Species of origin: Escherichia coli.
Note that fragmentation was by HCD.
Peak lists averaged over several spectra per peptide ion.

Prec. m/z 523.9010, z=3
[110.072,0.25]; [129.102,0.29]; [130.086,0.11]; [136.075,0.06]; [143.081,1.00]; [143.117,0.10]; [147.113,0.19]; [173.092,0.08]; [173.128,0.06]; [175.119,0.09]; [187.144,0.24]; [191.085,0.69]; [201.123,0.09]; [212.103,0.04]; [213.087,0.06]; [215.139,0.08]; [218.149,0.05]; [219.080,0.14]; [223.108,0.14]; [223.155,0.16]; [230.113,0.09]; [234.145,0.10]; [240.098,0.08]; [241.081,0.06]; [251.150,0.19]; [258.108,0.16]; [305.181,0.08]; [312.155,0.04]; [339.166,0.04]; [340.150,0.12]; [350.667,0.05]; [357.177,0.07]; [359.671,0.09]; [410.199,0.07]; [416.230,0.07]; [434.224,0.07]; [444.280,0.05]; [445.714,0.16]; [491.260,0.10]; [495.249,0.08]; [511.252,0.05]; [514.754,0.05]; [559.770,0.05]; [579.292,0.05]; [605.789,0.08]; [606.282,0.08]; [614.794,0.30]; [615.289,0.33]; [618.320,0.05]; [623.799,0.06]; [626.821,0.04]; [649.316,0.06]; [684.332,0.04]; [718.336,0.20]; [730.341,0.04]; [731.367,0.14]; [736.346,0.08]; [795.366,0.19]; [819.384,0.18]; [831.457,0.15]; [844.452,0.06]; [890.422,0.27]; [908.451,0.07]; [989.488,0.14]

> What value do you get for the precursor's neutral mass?
Computed: 1568.681 Da. Method: (m/z − 1.00728) × 3.

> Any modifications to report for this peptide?
Yes, carbamidomethylation on M7.

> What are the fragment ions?
  147.113 y1 +K
  234.145 y2 +S
  305.181 y3 +A
  434.224 y4 +E
  649.316 y6 +SQ
  736.346 y7 +S
  219.080 b2 +SM
  129.102 y1-H2O
  130.086 y1-NH3
  718.336 y7-H2O
  359.671 y7-H2O 2+
  191.085 a2
  339.166 internal-QEV-H2O
  357.177 internal-QEV

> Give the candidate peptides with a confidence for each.
SMQEVAM[+57.0215]SSQEASK
P(correct): 85%
Not ruled out: SMQE[+57.0215]VAMSSQEASK [10%]
The doubt is over which residue is modified.

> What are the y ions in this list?
y1, y2, y3, y4, y6 and y7.

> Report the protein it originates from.
Biosynthetic arginine decarboxylase (speA, P21170), residues 21 to 34.

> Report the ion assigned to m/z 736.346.
m/z 736.346 is labelled y7, which refers to the last 7 residues (SSQEASK), charge 1+.

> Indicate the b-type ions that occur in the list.
b2.